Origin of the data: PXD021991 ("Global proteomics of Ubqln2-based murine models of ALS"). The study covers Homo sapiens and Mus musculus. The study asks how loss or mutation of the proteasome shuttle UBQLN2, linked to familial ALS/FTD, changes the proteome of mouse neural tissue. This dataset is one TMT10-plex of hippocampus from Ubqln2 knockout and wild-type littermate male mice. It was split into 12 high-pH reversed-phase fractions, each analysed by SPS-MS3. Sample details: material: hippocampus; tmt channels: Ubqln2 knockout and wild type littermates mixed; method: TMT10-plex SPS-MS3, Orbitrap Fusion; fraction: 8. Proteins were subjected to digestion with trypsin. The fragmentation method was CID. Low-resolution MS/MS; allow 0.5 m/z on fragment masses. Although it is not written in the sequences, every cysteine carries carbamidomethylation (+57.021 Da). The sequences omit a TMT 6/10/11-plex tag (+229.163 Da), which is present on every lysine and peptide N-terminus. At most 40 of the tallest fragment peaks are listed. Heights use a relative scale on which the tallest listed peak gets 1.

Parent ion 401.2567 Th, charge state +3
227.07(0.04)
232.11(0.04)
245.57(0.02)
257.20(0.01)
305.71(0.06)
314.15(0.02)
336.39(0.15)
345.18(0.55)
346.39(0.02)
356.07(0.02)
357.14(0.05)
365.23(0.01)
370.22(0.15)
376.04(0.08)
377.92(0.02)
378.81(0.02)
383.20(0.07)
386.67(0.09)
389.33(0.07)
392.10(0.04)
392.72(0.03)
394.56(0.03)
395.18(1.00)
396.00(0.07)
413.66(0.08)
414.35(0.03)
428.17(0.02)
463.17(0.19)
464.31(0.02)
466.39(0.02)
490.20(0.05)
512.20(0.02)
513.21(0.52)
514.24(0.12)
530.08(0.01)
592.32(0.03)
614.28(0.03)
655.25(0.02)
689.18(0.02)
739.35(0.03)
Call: AIVPESK (prob. 0.95)
Modifications: only the fixed ones
Chemical formula: C49[13C]8H98N10[15N]2O15
Mass error: -0.1 ppm
Explained intensity: 51%
Bonds covered: 5 of 6
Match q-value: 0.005
Stretches of unproven order: A1-I2
Annotation: 305.71 [b4++]; 336.39 [y4-H2O++]; 345.18 [y4++]; 370.22 [b5++]; 376.04 [y1+]; 394.56 [y5++]; 413.66 [b6++]; 463.17 [y2+]; 464.31 [y2+ iso1]; 513.21 [b3+]; 514.24 [b3+ iso1]; 739.35 [b5+]